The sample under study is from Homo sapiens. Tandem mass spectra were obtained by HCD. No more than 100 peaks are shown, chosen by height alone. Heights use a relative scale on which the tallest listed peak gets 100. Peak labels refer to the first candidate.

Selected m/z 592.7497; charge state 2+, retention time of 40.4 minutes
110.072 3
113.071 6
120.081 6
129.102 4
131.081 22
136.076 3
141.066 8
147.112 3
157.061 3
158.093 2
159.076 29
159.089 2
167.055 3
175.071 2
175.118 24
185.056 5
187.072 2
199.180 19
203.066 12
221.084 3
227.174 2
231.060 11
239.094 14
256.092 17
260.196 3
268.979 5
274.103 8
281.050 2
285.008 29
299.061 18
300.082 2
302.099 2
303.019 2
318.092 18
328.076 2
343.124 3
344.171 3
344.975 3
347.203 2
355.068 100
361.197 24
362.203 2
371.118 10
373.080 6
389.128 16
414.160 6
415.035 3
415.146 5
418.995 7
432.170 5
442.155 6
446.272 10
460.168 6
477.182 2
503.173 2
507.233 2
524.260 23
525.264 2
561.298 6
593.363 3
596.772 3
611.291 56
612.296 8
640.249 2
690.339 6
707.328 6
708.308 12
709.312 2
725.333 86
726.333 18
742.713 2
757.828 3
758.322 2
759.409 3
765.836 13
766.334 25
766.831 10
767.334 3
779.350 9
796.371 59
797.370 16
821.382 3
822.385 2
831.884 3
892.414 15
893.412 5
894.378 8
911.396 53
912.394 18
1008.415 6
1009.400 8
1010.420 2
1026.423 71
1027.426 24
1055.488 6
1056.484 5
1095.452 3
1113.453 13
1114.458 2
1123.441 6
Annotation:
y1	175.118
y2	361.197
y3	524.260
y4	611.291
y5	725.333
y6	796.371
y7	911.396
y8	1026.423
y9	1113.453
b2	159.076
b3	274.103
b4	389.128
b5	460.168
y1-NH3	158.093
y2-NH3	344.171
y3-NH3	507.233
y5-H2O	707.328
y5-NH3	708.308
y6-NH3	779.350
y7-NH3	894.378
y8-H2O	1008.415
y8-NH3	1009.400
y9-H2O	1095.452
b2-H2O	141.066
b3-H2O	256.092
b4-H2O	371.118
b5-H2O	442.155
a2	131.081
a5	432.170
int SD-CO	175.071
int SD-H2O	185.056
int DA	187.072
int SD	203.066
int DD	231.060
int SDD-H2O	300.082
int DDA	302.099
int SDD	318.092
immonium Y	136.076
immonium W	159.089
y2 M+1	362.203
y3 M+1	525.264
y4 M+1	612.296
y5-NH3 M+1	709.312
y5 M+1	726.333
y6 M+1	797.370
y7 M+1	912.394
y8 M+1	1027.426
y9 M+1	1114.458
Peptide call: ASDDANSYWR (high, 99%)
PTMs: none | Molecular formula: C50H69N15O19 | Precursor mass error: -3.9 ppm | Intensity explained: 65% | Protein's organism: Homo sapiens | Neutral mass: 1183.485 Da | Order not shown by the fragments: none